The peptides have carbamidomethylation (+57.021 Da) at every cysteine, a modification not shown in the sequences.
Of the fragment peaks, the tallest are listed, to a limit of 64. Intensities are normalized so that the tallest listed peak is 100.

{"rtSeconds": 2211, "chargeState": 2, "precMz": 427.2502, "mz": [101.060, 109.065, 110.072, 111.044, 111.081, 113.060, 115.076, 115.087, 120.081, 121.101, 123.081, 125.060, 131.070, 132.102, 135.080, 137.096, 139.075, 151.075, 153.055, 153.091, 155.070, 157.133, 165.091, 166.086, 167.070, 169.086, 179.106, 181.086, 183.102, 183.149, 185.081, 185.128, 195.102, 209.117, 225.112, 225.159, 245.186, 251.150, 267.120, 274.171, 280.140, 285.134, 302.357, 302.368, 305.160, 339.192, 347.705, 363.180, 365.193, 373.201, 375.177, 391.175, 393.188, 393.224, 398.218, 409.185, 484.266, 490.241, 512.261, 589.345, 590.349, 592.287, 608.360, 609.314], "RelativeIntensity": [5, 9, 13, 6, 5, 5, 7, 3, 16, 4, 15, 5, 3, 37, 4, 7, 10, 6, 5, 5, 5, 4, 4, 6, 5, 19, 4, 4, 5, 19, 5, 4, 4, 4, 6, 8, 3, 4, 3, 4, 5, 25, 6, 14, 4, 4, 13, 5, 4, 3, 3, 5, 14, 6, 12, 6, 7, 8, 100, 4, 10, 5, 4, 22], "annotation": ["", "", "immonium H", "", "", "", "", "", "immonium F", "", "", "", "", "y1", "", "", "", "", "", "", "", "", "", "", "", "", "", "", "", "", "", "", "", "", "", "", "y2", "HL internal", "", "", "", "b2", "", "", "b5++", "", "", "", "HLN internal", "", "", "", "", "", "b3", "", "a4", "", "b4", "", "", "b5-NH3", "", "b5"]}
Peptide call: FHLNPIL
Estimated confidence: 90%
Not ruled out: none found
Chemical formula: C42H64N10O9
Calculated mass: 852.4858 Da
Mass error: +0.1 ppm
Share of listed intensity explained: 43%
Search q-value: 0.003
From protein: LPS-assembly protein LptD (lptD, Q5ZYR4)
Location: 481-487
Species: Legionella pneumophila
Neutral mass: 852.486 Da

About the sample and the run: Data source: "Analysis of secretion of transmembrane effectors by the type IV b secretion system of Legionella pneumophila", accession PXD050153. Material from Legionella pneumophila was analysed. Protease for the digest: trypsin. The peptide ions were fragmented by HCD; the mass spectrometer was Q Exactive.